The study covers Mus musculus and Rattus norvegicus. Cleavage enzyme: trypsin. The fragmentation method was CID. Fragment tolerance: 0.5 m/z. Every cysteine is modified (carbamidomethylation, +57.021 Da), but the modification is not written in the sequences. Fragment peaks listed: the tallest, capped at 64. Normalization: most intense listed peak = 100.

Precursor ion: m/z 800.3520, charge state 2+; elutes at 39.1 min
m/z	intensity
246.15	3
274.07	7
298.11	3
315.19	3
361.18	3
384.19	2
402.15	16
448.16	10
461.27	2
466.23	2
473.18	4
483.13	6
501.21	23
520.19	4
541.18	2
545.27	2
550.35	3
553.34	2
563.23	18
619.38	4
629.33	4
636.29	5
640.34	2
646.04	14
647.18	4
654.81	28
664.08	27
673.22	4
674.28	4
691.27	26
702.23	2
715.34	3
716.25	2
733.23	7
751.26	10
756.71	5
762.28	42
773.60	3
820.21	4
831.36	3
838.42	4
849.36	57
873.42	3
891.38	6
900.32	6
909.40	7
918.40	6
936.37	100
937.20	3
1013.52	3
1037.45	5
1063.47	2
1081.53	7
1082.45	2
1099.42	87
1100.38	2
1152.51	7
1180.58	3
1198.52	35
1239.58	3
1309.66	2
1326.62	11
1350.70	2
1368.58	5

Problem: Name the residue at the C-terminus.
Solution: Arginine [R].

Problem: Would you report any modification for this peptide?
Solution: No, none.

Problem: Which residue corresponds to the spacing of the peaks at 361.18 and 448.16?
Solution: The gap amounts to 86.98; the matching residue is serine (S) at residue mass 87.03.

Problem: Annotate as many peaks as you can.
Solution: y3 (361.18), y4 (448.16), y5 (563.23), y6 (691.27), y7 (762.28), y8 (849.36), y9 (936.37), y10 (1099.42), y10^2 (550.35), y11 (1198.52), y12 (1326.62), b2 (274.07), b3 (402.15), b4 (501.21), b6 (751.26), b7 (838.42), b8 (909.40), b9 (1037.45), b10 (1152.51), b11 (1239.58), b12 (1368.58), y6-H2O (673.22), y8-H2O (831.36), y9-H2O (918.40), y10-H2O (1081.53), y11-H2O (1180.58), y12-H2O^2 (654.81), b3-H2O (384.19), b4-H2O (483.13), b6-H2O (733.23), b8-H2O (891.38), a2 (246.15), a4 (473.18), a5 (636.29), y12^2 or b5 (664.08), y9 iso1 (937.20), y10 iso1 (1100.38)

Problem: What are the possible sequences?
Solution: SWQVYSSAQDSEGR
Estimated confidence: 99%

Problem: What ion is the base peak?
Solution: m/z 936.37 is due to y9, that is, the last 9 residues (SSAQDSEGR), charge 1+.